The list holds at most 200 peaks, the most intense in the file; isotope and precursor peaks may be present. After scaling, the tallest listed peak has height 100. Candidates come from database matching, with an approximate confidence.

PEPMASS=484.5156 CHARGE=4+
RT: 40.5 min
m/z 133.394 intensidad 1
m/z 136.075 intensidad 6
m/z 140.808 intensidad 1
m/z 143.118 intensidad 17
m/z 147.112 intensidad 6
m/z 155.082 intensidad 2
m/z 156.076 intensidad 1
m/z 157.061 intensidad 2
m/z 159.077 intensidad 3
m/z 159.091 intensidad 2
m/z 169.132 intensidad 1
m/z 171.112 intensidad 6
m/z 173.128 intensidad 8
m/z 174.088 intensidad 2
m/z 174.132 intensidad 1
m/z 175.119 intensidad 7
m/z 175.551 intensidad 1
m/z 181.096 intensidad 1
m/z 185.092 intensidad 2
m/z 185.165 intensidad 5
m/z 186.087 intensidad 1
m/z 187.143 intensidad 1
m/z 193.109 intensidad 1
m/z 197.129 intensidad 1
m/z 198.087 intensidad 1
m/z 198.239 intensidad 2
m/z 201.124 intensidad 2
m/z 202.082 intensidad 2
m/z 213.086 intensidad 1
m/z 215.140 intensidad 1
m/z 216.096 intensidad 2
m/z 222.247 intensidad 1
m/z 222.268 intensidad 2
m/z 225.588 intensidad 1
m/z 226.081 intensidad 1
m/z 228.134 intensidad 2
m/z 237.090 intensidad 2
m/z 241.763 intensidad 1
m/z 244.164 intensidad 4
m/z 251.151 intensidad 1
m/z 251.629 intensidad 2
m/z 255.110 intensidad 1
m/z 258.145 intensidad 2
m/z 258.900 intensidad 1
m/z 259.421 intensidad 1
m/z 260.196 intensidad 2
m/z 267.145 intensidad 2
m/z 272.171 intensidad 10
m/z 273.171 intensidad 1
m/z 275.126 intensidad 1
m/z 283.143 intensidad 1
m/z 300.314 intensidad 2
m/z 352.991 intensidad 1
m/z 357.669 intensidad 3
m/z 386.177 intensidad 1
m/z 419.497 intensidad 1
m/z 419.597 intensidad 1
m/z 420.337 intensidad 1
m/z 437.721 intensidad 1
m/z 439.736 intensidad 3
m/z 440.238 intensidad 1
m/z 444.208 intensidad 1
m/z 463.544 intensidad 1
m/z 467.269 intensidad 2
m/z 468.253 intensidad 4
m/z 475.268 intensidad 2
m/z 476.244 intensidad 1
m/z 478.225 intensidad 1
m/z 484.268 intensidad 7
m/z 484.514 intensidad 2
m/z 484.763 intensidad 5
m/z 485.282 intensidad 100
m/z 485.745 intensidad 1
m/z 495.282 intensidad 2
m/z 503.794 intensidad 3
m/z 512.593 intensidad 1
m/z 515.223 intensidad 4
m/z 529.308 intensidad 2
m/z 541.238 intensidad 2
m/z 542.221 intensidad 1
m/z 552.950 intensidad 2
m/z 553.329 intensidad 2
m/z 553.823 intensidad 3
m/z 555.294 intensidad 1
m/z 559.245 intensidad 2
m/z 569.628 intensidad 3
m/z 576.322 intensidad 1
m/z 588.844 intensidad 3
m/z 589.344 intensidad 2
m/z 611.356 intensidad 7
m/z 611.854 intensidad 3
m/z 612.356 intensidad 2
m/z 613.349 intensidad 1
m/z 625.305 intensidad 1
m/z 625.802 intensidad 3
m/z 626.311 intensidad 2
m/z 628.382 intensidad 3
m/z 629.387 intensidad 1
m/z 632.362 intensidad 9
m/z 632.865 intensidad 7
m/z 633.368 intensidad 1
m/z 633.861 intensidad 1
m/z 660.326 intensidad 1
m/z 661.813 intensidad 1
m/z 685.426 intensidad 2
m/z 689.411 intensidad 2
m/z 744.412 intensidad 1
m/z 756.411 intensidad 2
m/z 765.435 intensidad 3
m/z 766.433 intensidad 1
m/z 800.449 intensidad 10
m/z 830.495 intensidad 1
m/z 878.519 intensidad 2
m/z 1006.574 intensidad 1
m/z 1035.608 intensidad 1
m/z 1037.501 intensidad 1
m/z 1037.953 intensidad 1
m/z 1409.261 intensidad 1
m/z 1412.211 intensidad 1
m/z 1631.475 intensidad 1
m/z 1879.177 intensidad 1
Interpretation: NSAGQTLSAVQLHVKEPR
Conf.: very strong
Calculated mass: 1934.0334 Da
Precursor mass error: -0.0 ppm
Matched intensity: 24%
Cleavages seen: 12 of 17
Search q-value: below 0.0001
Protein: Obscurin-like protein 1 (OBSL1, O75147)
Location: 323-340
Neutral mass: 1934.033 Da
Stretches of unproven order: N1-S2, A3-T6, K15-E16
Annotation:
- a2, 174.088
- y1, 175.119
- int(SAG-H2O), 198.087
- b2, 202.082
- int(SAG), 216.096
- b3-H2O, 255.110
- int(SAV), 258.145
- y2, 272.171
- y2 13C, 273.171
- precursor^4, 484.514
- precursor^4 13C, 484.763
- y8-NH3^2, 495.282
- y8^2, 503.794
- y4, 529.308
- b6-H2O, 541.238
- b6-NH3, 542.221
- y9^2, 553.329
- b16^3, 555.294
- b6, 559.245
- y10^2, 588.844
- y10^2 13C, 589.344
- y5-NH3, 611.356
- y5-NH3 13C, 612.356
- y5, 628.382
- y5 13C, 629.387
- y11^2, 632.362
- y11^2 13C, 632.865
- y11^2 13C2, 633.368
- y6, 765.435
- y6 13C, 766.433
- y7, 878.519
- y8, 1006.574

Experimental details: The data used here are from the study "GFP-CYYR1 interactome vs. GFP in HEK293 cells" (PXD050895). The sample originates from Homo sapiens. Sample details: strain: HEK293; material: cell lysate; extract: GFP-Trap affinity pull-down. Proteolysis: trypsin. Instrument: Q Exactive HF-X; fragmentation: HCD.